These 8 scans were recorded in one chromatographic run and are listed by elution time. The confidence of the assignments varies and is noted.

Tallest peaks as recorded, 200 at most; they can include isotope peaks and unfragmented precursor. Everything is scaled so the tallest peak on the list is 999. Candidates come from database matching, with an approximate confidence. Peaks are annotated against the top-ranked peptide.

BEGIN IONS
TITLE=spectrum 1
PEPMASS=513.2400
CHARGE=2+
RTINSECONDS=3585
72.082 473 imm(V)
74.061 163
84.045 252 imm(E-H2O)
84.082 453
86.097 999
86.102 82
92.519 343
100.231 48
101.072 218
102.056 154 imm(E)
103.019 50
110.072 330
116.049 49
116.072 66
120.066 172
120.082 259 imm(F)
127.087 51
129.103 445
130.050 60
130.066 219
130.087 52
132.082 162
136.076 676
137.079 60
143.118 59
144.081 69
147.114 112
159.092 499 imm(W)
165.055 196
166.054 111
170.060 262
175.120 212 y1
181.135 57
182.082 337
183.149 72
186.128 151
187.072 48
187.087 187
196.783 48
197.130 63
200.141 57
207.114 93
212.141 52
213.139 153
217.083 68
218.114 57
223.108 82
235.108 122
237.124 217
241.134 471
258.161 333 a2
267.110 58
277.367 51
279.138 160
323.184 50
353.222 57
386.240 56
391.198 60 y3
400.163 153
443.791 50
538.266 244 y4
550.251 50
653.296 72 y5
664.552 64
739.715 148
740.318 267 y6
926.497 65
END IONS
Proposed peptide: WVSDFSER (confidence 90%)
Calculated monoisotopic mass: 1024.4614 Da | Precursor mass error: +3.9 ppm | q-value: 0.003

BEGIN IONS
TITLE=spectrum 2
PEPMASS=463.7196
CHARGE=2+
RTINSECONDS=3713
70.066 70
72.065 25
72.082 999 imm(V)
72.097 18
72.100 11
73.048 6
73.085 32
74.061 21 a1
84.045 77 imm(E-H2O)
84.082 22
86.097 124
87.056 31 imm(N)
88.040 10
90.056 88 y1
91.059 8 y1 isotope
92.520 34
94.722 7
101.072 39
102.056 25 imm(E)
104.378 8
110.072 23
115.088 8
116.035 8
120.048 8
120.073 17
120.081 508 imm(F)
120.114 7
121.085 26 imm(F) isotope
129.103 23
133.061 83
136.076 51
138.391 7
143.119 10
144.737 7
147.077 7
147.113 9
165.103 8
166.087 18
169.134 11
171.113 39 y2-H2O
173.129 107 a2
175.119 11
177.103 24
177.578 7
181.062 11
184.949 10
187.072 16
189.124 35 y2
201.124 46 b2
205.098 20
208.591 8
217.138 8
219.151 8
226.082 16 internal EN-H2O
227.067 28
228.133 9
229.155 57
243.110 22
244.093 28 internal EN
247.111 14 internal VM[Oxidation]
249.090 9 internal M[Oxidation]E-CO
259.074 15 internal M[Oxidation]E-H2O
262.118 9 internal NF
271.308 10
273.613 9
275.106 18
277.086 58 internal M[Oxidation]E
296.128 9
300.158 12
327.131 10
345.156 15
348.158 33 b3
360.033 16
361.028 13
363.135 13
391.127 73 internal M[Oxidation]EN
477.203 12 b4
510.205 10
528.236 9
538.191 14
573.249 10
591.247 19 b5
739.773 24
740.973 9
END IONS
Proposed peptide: TVM[Oxidation]ENFVA (confidence 75%)

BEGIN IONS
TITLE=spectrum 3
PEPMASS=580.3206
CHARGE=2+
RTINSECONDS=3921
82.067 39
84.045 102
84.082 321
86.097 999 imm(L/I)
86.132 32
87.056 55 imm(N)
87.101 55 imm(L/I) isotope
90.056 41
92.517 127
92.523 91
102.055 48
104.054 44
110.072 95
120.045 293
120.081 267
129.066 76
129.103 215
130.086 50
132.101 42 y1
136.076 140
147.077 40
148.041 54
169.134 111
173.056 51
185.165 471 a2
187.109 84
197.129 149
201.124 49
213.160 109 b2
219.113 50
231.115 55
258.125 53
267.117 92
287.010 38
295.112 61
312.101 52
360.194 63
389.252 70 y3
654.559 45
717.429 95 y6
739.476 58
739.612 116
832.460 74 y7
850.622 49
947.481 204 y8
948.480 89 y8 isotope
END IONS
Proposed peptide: VIDDTNITRL (confidence 80%)

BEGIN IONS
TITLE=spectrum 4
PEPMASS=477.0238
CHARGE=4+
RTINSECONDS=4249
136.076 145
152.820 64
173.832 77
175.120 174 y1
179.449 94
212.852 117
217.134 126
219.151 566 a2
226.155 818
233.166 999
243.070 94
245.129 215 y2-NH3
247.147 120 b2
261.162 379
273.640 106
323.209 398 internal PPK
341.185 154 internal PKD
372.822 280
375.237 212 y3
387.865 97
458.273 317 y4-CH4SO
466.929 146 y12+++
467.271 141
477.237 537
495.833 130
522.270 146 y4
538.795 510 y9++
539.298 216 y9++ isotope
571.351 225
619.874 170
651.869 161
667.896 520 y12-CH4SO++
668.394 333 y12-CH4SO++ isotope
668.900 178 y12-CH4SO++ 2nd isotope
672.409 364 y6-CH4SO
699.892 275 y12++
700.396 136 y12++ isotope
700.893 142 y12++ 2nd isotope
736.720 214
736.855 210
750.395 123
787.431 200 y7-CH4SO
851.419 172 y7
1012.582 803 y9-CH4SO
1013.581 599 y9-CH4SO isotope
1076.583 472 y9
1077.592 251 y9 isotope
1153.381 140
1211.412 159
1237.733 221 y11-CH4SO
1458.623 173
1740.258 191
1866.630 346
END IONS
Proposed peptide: VFLFPPKPKDTLM[Oxidation]ISR (confidence 75%) / VFIFPPKPKDTLM[Oxidation]ISR (confidence 15%)

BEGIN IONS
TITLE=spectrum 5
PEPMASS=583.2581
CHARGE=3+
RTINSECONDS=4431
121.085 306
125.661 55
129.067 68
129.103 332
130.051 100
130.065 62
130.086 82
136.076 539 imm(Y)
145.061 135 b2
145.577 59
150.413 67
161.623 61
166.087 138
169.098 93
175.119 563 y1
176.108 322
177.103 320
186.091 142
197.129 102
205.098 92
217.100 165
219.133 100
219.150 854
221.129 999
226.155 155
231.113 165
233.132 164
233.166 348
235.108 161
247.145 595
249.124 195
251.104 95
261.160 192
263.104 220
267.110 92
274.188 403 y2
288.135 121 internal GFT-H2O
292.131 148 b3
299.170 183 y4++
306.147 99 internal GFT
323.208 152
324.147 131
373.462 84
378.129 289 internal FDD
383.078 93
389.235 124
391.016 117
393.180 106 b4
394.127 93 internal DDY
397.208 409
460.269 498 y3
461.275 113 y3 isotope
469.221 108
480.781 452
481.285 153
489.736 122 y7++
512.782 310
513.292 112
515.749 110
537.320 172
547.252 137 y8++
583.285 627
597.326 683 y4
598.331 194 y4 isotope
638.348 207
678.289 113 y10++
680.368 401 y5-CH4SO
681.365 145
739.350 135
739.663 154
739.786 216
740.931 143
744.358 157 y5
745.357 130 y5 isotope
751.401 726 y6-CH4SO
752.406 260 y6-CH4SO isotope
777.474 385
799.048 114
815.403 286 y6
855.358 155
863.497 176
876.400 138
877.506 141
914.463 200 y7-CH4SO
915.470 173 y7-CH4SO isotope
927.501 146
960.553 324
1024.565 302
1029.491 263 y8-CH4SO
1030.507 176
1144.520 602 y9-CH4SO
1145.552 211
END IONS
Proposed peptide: SGFTFDDYAM[Oxidation]HWVR (confidence 99%)
Calculated monoisotopic mass: 1746.7460 Da | Precursor mass error: +3.7 ppm | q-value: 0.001

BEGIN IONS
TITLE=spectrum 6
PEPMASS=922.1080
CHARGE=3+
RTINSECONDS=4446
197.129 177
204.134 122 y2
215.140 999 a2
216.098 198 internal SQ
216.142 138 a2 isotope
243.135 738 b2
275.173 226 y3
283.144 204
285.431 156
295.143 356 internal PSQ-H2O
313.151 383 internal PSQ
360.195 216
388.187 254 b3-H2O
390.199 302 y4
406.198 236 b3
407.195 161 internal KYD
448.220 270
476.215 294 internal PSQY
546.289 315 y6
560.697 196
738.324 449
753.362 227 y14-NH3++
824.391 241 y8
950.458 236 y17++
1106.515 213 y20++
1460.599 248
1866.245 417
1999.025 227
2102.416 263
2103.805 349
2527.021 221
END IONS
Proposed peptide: EIYFPSQYVDQAELEKYDGVDAGK (confidence 90%)
Calculated monoisotopic mass: 2763.2916 Da | Precursor mass error: +3.8 ppm | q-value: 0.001

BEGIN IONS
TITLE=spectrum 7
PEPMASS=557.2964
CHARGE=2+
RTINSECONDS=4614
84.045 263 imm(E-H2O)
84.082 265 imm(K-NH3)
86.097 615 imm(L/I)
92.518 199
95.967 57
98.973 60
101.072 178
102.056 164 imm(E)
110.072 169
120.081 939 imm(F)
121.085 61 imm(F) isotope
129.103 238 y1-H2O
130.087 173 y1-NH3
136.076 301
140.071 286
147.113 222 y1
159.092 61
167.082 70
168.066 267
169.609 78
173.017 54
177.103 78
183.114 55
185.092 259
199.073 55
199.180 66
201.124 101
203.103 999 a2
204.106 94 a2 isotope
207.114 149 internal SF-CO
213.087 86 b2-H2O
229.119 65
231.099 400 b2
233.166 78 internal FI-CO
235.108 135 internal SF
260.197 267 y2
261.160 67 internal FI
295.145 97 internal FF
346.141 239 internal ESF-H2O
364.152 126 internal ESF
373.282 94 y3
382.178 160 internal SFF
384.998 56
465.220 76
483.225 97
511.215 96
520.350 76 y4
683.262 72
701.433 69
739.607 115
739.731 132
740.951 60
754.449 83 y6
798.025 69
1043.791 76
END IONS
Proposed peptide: TEESFFILK (confidence 99%)
Calculated monoisotopic mass: 1112.5754 Da | Precursor mass error: +2.6 ppm | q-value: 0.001

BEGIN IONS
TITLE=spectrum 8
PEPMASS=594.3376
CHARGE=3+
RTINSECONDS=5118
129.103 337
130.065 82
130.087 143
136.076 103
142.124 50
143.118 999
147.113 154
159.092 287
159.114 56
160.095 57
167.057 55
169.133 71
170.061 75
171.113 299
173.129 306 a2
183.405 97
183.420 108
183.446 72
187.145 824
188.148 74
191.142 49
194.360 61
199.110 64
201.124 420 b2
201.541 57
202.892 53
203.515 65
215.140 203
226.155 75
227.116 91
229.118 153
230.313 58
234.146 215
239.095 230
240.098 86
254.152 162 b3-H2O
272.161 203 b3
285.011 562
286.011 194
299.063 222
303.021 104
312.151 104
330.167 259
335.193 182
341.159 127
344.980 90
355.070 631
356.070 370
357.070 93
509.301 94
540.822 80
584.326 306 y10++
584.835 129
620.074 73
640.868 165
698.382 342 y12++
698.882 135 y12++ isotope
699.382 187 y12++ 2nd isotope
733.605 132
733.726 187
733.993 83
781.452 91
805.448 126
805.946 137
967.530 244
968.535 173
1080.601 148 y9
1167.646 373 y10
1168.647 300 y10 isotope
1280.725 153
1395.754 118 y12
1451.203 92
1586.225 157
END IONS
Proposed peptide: TVALLDSAEKLHVIDR isolated at M+1 (confidence 40%) / TIPKSKENGHIQSTIK (confidence 10%)

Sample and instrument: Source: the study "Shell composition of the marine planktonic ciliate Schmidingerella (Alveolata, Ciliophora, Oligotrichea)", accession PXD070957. About 500–700 shells per sample digested in TEAB with proteinase K plus trypsin, proteinase K alone, or elastase; C18 tip cleanup; nanoUHPLC on an Aurora C18 column; Q Exactive HCD data-dependent acquisition at three scan ranges. Experimental condition: organism: Schmidingerella; strain: SPMC 176; material: shells; medium: artificial seawater with f/2 medium, fed Heterocapsa triquetra and Isochrysis galbana; extract: proteinase K then trypsin digest. For digestion, trypsin was used. Spectra were recorded on Q Exactive using HCD fragmentation.